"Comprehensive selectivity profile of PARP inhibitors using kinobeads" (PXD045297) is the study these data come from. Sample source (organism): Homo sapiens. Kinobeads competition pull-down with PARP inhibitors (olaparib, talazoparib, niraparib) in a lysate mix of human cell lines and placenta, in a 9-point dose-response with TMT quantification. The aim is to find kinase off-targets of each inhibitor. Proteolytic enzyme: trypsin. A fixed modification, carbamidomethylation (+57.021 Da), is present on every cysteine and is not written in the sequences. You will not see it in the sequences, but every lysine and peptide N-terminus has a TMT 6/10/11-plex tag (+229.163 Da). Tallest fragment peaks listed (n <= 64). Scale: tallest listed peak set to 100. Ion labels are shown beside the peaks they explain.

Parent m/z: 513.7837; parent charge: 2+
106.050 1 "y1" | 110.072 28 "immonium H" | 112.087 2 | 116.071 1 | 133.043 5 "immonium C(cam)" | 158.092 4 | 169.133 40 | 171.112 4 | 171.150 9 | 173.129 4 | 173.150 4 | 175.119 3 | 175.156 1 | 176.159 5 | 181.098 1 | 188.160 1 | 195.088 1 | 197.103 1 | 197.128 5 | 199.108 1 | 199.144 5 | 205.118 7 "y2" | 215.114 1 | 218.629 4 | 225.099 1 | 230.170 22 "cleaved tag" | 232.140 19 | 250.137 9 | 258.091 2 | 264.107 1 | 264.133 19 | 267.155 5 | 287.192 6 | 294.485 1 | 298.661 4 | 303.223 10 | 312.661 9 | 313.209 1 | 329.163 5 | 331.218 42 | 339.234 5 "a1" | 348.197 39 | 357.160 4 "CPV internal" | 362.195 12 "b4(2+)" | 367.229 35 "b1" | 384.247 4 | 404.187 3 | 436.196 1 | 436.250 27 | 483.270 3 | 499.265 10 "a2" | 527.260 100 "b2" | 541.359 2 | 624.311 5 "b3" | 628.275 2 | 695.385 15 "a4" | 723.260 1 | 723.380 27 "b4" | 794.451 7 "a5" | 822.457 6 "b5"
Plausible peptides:
#1 HCPVVVS: 98%
Precursor error: -0.2 ppm | Matched intensity: 48% | Bonds covered: 6 of 6 | Protein: Breakpoint cluster region protein (BCR, P11274) | Location: 394-400 | Organism: Homo sapiens | Observed mass: 1025.553 Da | Cleavage: one end was not made by the enzyme